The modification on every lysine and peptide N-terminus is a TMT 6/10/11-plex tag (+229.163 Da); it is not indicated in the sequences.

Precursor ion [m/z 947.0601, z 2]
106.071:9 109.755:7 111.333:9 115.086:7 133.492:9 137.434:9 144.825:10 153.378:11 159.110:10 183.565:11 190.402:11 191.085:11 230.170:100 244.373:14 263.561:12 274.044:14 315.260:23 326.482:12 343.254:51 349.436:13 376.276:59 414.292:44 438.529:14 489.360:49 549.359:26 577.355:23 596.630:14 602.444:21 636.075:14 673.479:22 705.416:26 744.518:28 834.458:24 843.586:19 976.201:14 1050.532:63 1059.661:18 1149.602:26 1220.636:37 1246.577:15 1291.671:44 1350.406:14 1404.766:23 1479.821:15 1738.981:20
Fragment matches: y1 +K = 376.276; y2 +L = 489.360; y3 +L = 602.444; y4 +A = 673.479; y5 +A = 744.518; y6 +V = 843.586; y8 +SE = 1059.661; y11 +YQE = 1479.821; b1 +L = 343.254; b2 +A = 414.292; b3 +Y = 577.355; b4 +Q = 705.416; b5 +E = 834.458; b7 +SE = 1050.532; b8 +V = 1149.602; b9 +A = 1220.636; b10 +A = 1291.671; b11 +L = 1404.766; a1 = 315.260; a3 = 549.359; tag ion = 230.170
Ranked matches:
1) LAYQESEVAALLK (secure, 99%)
PTMs: only the fixed ones | Formula: C81[13C]8H147N17[15N]2O25 | Monoisotopic mass: 1892.1025 Da | Matched intensity: 72% | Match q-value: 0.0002 | Protein match: Zinc finger SWIM-type containing 8 (ZSWIM8, A0A8C0MQA9) | Position in protein: 878-890

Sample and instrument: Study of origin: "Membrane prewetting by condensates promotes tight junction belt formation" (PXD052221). Species of origin: Canis lupus familiaris. Sample details: strain: MDCK-II. Proteins were proteolysed with trypsin. These spectra were measured on Orbitrap Fusion Lumos.